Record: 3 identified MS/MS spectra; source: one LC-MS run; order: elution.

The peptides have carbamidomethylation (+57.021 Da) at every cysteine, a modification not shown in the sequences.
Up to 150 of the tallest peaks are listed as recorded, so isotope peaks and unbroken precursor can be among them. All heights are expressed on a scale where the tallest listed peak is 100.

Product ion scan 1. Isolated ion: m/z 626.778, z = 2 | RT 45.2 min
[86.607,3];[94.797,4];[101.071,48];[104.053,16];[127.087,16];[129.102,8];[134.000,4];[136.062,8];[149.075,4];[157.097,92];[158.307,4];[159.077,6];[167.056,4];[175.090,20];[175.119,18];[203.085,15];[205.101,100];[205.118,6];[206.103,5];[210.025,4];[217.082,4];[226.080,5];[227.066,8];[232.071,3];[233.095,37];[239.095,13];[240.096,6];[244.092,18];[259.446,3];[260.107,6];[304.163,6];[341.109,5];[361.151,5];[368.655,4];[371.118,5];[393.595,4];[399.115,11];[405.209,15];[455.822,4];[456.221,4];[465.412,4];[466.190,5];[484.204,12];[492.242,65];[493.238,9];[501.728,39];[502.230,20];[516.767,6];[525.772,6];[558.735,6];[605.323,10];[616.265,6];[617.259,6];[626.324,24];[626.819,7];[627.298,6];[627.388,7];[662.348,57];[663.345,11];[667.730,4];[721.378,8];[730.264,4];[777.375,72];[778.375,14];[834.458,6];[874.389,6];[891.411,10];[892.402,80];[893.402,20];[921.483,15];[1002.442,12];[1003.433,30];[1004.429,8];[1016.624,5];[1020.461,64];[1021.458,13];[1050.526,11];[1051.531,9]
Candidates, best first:
1. TMQDN(+0.98)GISTER (99%)
Share of listed intensity explained: 64%; Backbone bonds with an ion: 9 of 10
Matched peaks:
Imm-Q 101.071
Imm-M 104.053
y_1 175.119
a_2 205.101
a_2 M+1 206.103
b_2 233.095
internal QD 244.092
internal MQ 260.107
y_2 304.163
b_3 361.151
y_3 405.209
y_4 492.242
y_9-H2O++ 501.728
y_9-H2O++ M+1 502.230
y_5 605.323
y_6 662.348
y_6 M+1 663.345
y_7 777.375
y_7 M+1 778.375
y_8-H2O 874.389
y_8 892.402
y_8 M+1 893.402
y_9-H2O 1002.442
y_9-NH3 1003.433
y_9-NH3 M+1 1004.429
y_9 1020.461
y_9 M+1 1021.458

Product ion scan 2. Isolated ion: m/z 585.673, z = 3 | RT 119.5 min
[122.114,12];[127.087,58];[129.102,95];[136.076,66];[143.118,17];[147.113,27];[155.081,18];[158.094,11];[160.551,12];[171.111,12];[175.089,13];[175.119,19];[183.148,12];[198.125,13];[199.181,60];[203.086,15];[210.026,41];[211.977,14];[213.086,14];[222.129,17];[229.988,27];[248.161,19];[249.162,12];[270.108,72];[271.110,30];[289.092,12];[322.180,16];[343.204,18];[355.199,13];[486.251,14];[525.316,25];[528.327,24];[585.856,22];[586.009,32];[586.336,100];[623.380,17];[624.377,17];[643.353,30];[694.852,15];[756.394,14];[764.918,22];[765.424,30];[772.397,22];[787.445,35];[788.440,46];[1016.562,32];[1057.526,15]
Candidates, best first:
1. ILTTIKEALEN(+0.98)GKPAR (90%)
Share of listed intensity explained: 18%; Backbone bonds with an ion: 5 of 15
Matched peaks:
y_1-NH3 158.094
y_1 175.119
a_2 199.181
y_6++ 322.180
y_5 528.327
y_6 643.353
y_14++ 764.918
y_14++ M+1 765.424
y_7 772.397

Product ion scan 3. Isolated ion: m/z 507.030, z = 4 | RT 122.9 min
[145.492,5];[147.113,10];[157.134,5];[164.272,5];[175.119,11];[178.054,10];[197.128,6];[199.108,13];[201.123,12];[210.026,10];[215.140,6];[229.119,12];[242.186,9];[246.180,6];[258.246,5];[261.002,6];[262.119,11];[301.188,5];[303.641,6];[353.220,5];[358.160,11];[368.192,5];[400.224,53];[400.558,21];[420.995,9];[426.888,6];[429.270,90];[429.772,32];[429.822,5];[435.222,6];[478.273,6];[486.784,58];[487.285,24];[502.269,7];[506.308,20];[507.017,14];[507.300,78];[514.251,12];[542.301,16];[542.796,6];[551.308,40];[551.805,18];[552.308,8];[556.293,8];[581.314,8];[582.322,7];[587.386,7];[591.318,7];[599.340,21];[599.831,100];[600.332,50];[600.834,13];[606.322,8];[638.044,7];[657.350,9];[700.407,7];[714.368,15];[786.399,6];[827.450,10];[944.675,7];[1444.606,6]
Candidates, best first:
1. IKVEELDPEN(+0.98)NRVILSR (95%)
Share of listed intensity explained: 65%; Backbone bonds with an ion: 9 of 16; Source protein: Small ribosomal subunit protein bS1 (rpsA, Q99U14); Taxon: Staphylococcus aureus
Matched peaks:
y_1 175.119
internal LS 201.123
internal VE 229.119
b_2 242.186
internal VEE 358.160
y_10+++ 400.224
y_10+++ M+1 400.558
y_7++ 429.270
y_7++ M+1 429.772
y_8-NH3++ 478.273
y_8++ 486.784
y_8++ M+1 487.285
y_9-H2O++ 542.301
y_9-NH3++ 542.796
y_9++ 551.308
y_9++ M+1 551.805
y_9++ M+2 552.308
y_5 587.386
y_10-NH3++ 591.318
b_5 599.340
y_10++ 599.831
y_10++ M+1 600.332
y_10++ M+2 600.834
y_11++ 657.350
b_7 827.450

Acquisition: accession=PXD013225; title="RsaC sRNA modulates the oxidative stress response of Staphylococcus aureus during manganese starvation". The origin of the sample is Staphylococcus aureus. The sample: material: cytoplasmic proteins; method: label-free nanoLC-MS/MS. Enzyme used for proteolysis: trypsin.